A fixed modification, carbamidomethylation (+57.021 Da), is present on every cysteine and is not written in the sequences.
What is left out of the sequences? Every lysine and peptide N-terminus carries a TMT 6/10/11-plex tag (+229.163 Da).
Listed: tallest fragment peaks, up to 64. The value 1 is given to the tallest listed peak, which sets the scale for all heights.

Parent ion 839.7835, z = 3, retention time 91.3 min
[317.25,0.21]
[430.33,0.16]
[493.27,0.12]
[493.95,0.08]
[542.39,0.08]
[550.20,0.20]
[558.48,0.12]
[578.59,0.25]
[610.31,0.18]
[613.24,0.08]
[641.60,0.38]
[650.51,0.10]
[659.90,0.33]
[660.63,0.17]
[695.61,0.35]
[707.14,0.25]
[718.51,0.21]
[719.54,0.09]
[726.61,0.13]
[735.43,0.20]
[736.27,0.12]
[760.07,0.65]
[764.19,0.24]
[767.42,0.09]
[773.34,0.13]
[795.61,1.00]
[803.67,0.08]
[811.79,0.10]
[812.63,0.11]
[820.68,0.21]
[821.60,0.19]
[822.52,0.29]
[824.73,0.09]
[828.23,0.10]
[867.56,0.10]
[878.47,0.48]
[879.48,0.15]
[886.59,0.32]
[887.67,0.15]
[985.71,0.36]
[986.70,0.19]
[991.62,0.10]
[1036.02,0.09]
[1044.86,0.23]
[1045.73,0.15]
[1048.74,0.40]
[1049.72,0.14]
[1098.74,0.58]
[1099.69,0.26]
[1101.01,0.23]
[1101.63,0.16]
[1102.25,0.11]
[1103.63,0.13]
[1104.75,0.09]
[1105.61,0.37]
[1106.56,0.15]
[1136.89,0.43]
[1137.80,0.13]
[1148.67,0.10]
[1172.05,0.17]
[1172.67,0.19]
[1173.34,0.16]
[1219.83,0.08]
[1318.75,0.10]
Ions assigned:
- y3, 317.25
- y4, 430.33
- y6, 558.48
- y7, 718.51
- y8, 878.47
- y9, 991.62
- y10, 1048.74
- y11, 1105.61
- b6, 886.59
- b7, 985.71
- b8, 1098.74
- b11^2+, 650.51
- b12^2+, 707.14
- b13^2+, 735.43
- b14^2+, 764.19
- b15^2+, 820.68
- b19^2+, 1044.86
- b21^2+, 1136.89
- b11-H2O^2+, 641.60
- b13-H2O^2+, 726.61
- b15-H2O^2+, 811.79
- y7 isotope, 719.54
- y8 isotope, 879.48
- b6 isotope, 887.67
- b7 isotope, 986.70
- y10 isotope, 1049.72
- b8 isotope, 1099.69
- y11 isotope, 1106.56
First choice: ESVDLIVIGSGLGGLCCGALAAR
Confidence in the match: 0.99
Lower-ranked matches: none found
Formula: C104[13C]4H186N29[15N]O34S2 | Error: -0.3 ppm | Cleavages seen: 13 of 22 | Precursor neutral mass: 2516.329 Da | Order taken from the database: E1-I6, G9-G11, G18-A19, A22-R23

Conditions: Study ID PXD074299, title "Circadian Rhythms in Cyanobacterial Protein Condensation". Source species: Synechococcus elongatus PCC 7942 = FACHB-805. Conditions of this sample: strain: PCC 7942; time: dawn; extract: soluble supernatant fraction. Peptides were generated by digestion with trypsin. Fragmentation was carried out by CID, with Orbitrap Fusion Lumos as the instrument. Fragments were measured at unit resolution, so match them within 0.5 m/z.